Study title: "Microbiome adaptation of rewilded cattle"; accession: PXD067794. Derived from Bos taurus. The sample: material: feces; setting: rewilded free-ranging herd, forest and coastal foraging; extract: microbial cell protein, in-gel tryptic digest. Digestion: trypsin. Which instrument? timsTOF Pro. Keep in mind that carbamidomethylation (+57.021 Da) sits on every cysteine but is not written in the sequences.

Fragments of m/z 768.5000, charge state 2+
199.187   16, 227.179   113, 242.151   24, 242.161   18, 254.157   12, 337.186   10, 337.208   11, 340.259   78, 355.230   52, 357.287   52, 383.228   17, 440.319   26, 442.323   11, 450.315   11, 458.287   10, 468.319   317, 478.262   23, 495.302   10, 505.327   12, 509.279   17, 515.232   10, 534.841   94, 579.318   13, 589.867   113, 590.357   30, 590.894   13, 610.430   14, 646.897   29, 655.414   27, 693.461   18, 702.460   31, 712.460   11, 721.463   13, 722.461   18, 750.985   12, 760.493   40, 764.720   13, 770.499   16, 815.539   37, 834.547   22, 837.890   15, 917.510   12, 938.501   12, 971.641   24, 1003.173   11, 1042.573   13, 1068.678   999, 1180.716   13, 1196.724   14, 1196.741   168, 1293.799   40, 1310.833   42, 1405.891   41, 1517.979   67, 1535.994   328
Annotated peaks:
* 702.460 = y6
* 815.539 = y7 +L
* 971.641 = y9 +GV
* 1068.678 = y10 +P
* 534.841 = y10²⁺
* 1196.741 = y11 +Q
* 655.414 = y12²⁺ +L
* 227.179 = b2 +LL
* 340.259 = b3 +L
* 468.319 = b4 +Q
* 721.463 = b7 +PGV
* 834.547 = b8 +L
* 590.357 = y11-NH3²⁺
* 646.897 = y12-NH3²⁺
* 1405.891 = y13-NH3
* 450.315 = b4-H2O
* 1535.994 = precursor
* 242.151 = int. LQ
Interpretation: LLLQPGVLPVFLVK (highly likely, 90%)
Theoretical neutral mass: 1534.9851 Da
Mass error: +0.2 ppm
Intensity explained: 74%
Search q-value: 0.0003
Protein match: Organic cation transporter-like protein 2 (SLC22A18, A0AAA9TLE3)
Position in protein: 265-278
Organism: Bos taurus
Measured neutral mass: 1534.985 Da